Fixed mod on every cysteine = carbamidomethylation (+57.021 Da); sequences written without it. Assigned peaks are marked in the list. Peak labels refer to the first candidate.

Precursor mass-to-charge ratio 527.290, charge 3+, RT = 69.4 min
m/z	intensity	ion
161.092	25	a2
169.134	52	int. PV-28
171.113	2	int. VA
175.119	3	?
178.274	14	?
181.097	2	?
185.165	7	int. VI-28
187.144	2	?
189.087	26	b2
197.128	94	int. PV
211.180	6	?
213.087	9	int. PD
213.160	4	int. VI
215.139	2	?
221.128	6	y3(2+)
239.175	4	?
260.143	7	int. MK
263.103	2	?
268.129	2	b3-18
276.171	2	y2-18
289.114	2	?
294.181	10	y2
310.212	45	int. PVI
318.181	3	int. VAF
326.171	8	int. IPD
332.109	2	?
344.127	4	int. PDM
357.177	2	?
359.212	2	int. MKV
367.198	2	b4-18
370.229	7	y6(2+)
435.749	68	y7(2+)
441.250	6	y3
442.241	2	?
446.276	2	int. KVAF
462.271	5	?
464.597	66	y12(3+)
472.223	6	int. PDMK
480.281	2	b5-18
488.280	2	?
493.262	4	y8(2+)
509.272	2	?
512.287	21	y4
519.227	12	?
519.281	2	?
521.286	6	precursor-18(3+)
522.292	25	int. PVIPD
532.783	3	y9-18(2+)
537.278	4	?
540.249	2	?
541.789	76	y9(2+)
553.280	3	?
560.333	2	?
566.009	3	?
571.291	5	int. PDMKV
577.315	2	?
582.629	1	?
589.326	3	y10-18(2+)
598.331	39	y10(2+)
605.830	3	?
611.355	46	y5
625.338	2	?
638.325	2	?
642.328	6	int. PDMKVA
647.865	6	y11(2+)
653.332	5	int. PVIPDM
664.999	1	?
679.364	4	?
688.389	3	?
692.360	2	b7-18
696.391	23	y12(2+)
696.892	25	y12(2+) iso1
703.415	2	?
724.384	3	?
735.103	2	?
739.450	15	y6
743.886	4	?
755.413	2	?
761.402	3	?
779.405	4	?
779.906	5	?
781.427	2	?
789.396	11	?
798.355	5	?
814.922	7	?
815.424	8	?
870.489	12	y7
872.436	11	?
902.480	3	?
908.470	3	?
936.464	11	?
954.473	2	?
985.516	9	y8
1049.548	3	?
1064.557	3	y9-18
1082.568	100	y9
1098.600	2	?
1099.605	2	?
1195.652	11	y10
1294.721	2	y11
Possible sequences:
1) STPVIPDMKVAFFK: firm
Modified residues: none
Elemental formula: C75H118N16O19S
Calculated monoisotopic mass: 1578.8480 Da
Matched intensity: 82%
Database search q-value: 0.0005
Protein match: DNA replication licensing factor MCM4 (MCM4, P30665)
Position in protein: 335-348
Protein's organism: Saccharomyces cerevisiae
Observed mass: 1578.848 Da
Order taken from the database: S1-T2, F13-K14

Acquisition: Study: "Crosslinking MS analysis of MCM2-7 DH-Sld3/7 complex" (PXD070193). Species: Saccharomyces cerevisiae. Experimental condition: run type: fraction series; material: purified MCM2-7 double hexamer-Sld3/Sld7 protein complex; treatment: BS3 crosslinking; dose: 5 mM BS3; extract: tryptic peptides, size exclusion enriched crosslinked peptides; fraction: SEC fraction 9. Peptides were generated by digestion with trypsin. Instrument = Orbitrap Fusion Lumos.